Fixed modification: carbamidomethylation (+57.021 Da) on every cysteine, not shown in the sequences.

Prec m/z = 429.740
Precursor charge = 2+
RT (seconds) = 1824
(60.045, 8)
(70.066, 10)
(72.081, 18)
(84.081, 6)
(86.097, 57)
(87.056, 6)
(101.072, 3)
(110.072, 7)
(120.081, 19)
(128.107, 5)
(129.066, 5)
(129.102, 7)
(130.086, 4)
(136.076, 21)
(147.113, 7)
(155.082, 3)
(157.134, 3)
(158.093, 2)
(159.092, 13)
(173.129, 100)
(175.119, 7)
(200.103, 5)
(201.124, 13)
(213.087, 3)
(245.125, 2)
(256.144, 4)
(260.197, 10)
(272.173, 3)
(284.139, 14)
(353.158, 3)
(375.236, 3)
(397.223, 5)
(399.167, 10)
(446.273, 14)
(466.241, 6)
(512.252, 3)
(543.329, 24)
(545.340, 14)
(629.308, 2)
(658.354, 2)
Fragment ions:
147.113 → y1
260.197 → y2
446.273 → y3
543.329 → y4
658.354 → y5
201.124 → b2
129.102 → y1-H2O
130.086 → y1-NH3
60.045 → a1
173.129 → a2
213.087 → internal DP
256.144 → internal PW-CO
284.139 → internal PW
397.223 → internal PWL
399.167 → internal DPW
512.252 → internal IDPW
70.066 → imm P
84.081 → imm K-NH3
86.097 → imm L/I
159.092 → imm W
Rank 1: SIDPWLK (confidence 99%)
PTMs: none
Intensity explained: 70%
Cleavages seen: 5 of 6
Precursor neutral mass: 857.465 Da
Stretches of unproven order: S1-I2

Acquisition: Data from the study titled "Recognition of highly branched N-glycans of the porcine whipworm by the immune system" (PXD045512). Biological source: Trichuris suis. The enzyme used for digestion was trypsin. Acquired on Q Exactive.